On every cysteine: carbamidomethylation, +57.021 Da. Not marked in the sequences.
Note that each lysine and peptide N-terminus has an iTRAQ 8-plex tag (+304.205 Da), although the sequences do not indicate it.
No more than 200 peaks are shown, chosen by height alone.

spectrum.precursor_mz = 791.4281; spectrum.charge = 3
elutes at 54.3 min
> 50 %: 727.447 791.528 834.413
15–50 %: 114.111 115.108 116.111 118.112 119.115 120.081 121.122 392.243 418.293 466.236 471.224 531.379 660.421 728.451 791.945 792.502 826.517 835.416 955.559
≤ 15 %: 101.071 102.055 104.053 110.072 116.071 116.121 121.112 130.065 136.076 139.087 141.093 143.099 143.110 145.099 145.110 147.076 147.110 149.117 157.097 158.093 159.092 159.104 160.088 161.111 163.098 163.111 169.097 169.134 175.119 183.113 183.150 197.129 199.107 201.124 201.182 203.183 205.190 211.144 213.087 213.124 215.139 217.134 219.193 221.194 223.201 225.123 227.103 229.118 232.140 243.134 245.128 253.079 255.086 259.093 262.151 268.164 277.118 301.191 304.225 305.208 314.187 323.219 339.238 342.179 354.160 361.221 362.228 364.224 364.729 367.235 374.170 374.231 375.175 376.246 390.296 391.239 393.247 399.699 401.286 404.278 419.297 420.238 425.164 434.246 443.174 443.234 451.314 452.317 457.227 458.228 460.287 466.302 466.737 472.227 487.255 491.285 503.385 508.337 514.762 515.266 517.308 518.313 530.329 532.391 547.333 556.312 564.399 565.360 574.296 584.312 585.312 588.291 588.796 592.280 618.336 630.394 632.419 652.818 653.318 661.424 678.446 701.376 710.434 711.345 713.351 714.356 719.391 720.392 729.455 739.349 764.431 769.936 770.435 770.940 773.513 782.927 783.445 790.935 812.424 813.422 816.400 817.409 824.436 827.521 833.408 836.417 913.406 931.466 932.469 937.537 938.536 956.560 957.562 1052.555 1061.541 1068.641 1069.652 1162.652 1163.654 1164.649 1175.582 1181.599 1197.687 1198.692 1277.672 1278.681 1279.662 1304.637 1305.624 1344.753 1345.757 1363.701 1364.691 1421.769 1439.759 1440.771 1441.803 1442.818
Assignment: SPETDPPFELEVPLGVVSR
Estimated confidence: 0.99
Modifications: only the fixed ones | Calculated monoisotopic mass: 2371.2578 Da | Mass error: +2.0 ppm | Bonds covered: 17 of 18 | From protein: phosphatidylinositol-3,5-bisphosphate 3-phosphatase (C7M84_006680, A0A3R7PRL1) | Position in protein: 95-113 | Protein's organism: Penaeus vannamei | Observed mass: 2371.262 Da | Stretches of unproven order: P2-E3
Assigned peaks:
y1 +R: 175.119
y2 +S: 262.151
y3 +V: 361.221
y4 +V: 460.287
y5 +G: 517.308
y6 +L: 630.394
y7 +P: 727.447
y7++: 364.224
y8 +V: 826.517
y9 +E: 955.559
y10 +L: 1068.641
y11 +E: 1197.687
y12 +F: 1344.753
y13 +P: 1441.803
y14++ +P: 769.936
b1 +S: 392.243
b3 +PE: 618.336
b4 +T: 719.391
b5 +D: 834.413
b6 +P: 931.466
b8 +PF: 1175.582
b9 +E: 1304.637
y1-NH3: 158.093
y2-NH3: 245.128
y9-H2O: 937.537
b4-H2O: 701.376
b5-H2O: 816.400
internal PLG: 268.164
internal PPF: 342.179
internal VPLG: 367.235
internal PFE: 374.170
internal PETD: 443.174
internal PLGVV: 466.302
internal PPFE: 471.224
internal PFEL: 487.255
internal PPFEL: 584.312
internal PPFELE: 713.351
immonium E: 102.055
reporter: 114.111
reporter: 115.108
reporter: 116.111
reporter: 116.121
reporter: 118.112
reporter: 119.115
reporter: 121.112
reporter: 121.122
y3 M+1: 362.228
y7++ M+1: 364.729
internal PFE M+1: 375.175
b1 M+1: 393.247
internal PPFE M+1: 472.227
y5 M+1: 518.313
internal PPFEL M+1: 585.312
internal PPFELE M+1: 714.356
b4 M+1: 720.392
y7 M+1: 728.451
y7 M+2: 729.455
y14++ M+1: 770.435
y14++ M+2: 770.940
b5-H2O M+1: 817.409
y8 M+1: 827.521
b5 M+1: 835.416
b5 M+2: 836.417
b6 M+1: 932.469
y9-H2O M+1: 938.536
y9 M+1: 956.560
y9 M+2: 957.562
y10 M+1: 1069.652
y11 M+1: 1198.692
y12 M+1: 1345.757
y13 M+1: 1442.818

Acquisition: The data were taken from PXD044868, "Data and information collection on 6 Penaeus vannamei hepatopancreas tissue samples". The specimen is from Penaeus vannamei. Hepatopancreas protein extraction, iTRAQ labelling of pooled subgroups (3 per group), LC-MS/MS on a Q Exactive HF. For digestion, trypsin was used. The instrument used was Q Exactive HF.